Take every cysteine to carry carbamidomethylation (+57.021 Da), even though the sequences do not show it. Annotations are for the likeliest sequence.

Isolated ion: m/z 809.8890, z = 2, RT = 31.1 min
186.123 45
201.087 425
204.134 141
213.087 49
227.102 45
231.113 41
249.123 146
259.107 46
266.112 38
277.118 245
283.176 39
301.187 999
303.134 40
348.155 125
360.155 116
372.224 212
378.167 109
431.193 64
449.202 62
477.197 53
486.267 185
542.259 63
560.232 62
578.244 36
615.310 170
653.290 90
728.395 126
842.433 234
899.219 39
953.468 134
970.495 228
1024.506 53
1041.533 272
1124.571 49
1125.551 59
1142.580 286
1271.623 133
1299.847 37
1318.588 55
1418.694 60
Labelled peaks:
186.123 y2-H2O
201.087 b2
204.134 y2
249.123 int(EF-CO)
259.107 int(EF-H2O)
277.118 int(EF)
283.176 y3-H2O
301.187 y3
348.155 b3
360.155 int(FET-H2O)
372.224 y4
378.167 int(FET)
449.202 a4
477.197 b4
486.267 y5
560.232 b5-H2O
578.244 b5
615.310 y6
728.395 y7
842.433 y8
953.468 y9-NH3
970.495 y9
1024.506 y10-NH3
1041.533 y10
1124.571 y11-H2O
1125.551 y11-NH3
1142.580 y11
1271.623 y12
1318.588 b12
1418.694 y13
Plausible peptides:
1. AEFETAQNLENAPGK (99%)
Mods: none
Monoisotopic mass: 1617.7635 Da
Matched intensity: 91%
Source protein: Uncharacterized protein (CTHT_0071830, G0SFR4)
Precursor neutral mass: 1617.763 Da

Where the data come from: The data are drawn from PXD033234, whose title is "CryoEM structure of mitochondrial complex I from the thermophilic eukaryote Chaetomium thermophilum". The sample material stems from Thermochaetoides thermophila. Conditions of this sample: material: purified mitochondrial complex I. The protein sample was treated with trypsin for digestion. Fragmentation was carried out by HCD, with Orbitrap Fusion Lumos as the instrument.